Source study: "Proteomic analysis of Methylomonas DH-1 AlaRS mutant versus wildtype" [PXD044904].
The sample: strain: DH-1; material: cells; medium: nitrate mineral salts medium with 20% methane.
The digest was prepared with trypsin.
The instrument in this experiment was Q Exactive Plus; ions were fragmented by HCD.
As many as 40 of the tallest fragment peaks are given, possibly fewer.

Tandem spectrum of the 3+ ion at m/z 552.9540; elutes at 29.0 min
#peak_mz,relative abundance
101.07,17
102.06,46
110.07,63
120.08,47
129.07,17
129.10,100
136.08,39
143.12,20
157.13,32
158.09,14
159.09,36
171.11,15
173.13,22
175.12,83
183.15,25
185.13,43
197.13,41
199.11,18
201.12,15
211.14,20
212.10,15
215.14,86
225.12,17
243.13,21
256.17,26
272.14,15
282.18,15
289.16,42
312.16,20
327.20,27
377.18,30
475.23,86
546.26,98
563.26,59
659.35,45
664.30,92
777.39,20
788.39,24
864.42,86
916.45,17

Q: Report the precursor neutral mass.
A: Neutral mass = 3 × (m/z − 1.00728) = 1655.840 Da.

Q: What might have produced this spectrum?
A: IAAAITEAGAELAGENR
Certainty: 99%

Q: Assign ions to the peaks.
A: [(102.06, "immonium E"), (157.13, "a(2)"), (158.09, "y(1)-NH3"), (175.12, "y(1)"), (185.13, "b(2)"), (256.17, "b(3)"), (272.14, "y(2)-NH3"), (289.16, "y(2)"), (327.20, "b(4)"), (475.23, "y(4)"), (546.26, "y(5)"), (659.35, "y(6)"), (788.39, "y(7)"), (916.45, "y(9)")]